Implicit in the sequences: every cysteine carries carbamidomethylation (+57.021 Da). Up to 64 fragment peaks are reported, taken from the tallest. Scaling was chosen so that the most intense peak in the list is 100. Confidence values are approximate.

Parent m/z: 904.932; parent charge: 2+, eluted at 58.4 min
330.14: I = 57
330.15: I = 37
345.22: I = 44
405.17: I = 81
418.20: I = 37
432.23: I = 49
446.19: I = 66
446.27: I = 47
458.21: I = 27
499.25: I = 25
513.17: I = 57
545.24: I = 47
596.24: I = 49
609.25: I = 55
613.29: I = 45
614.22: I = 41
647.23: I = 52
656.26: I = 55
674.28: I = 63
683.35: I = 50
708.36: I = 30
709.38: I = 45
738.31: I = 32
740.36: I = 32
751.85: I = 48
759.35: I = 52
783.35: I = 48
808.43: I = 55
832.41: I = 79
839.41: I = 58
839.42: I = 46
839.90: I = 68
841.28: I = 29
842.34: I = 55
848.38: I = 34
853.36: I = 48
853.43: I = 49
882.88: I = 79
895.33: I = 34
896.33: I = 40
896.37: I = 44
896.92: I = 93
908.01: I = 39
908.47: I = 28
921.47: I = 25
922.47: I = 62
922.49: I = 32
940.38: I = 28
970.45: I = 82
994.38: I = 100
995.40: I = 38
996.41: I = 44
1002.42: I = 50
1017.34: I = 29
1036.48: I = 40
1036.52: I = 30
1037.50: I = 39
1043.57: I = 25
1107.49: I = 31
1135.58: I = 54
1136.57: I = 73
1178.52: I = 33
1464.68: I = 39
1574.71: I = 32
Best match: MPTQSEVDNVFDTGLR
Estimated confidence: 99%
Calculated monoisotopic mass: 1807.8411 Da; Intensity explained: 20%; Bond coverage: 11 of 15; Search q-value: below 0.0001; Neutral mass: 1807.849 Da
Labelled peaks: 330.15 b3+; 345.22 y3+; 446.27 y4+; 458.21 b4+; 545.24 b5+; 656.26 b6-H2O+; 674.28 b6+; 708.36 y6+; 740.36 y13++; 839.41 y15++; 921.47 y8+; 1002.42 b9+; 1036.52 y9+; 1135.58 y10+

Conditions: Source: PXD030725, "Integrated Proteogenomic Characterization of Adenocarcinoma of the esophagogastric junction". Source species: Homo sapiens. Enzyme: trypsin. Instrument for these spectra: autoflex.